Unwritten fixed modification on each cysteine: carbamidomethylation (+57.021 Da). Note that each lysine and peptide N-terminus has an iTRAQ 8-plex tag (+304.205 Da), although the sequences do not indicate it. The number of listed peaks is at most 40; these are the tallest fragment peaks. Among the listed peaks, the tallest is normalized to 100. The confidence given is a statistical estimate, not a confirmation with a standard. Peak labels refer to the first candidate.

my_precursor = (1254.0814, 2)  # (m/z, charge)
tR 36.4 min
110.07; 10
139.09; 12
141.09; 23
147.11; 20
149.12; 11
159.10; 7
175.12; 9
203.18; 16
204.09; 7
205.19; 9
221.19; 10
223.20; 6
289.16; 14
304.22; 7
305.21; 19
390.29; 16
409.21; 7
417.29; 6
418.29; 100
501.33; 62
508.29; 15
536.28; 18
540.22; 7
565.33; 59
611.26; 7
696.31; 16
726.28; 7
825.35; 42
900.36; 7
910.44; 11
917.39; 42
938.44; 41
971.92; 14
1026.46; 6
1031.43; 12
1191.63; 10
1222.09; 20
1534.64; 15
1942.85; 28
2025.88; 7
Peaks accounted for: {"175.12": "y1", "289.16": "y3", "409.21": "int PPVD", "565.33": "b2", "900.36": "y9-NH3", "917.39": "y9", "971.92": "y18++", "1031.43": "y10", "1222.09": "prec-CH4SO++", "1534.64": "y14", "1942.85": "y18", "2025.88": "y19-CH4SO"}
Top candidate: LM[+15.9949]PPVDECTLNPGQCGEGGR
Assignment confidence: 90%
Chemical formula: C95[13C]7H167N30[15N]O36S3
Theoretical neutral mass: 2506.1557 Da
Precursor mass error: -3.0 ppm
Share of listed intensity explained: 31%
Bond coverage: 6 of 19
Peptide ends: one end was not made by the enzyme
Residues the ladder does not order: L1-M2, P3-D6, E7-L10, P12-E17

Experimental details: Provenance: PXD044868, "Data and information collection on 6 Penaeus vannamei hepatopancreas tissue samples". Sampled organism(s): Penaeus vannamei. The sample: material: hepatopancreas; treatment: white spot syndrome virus infection; time: 12 h post infection. Protein cleavage by trypsin. Measured on Q Exactive HF.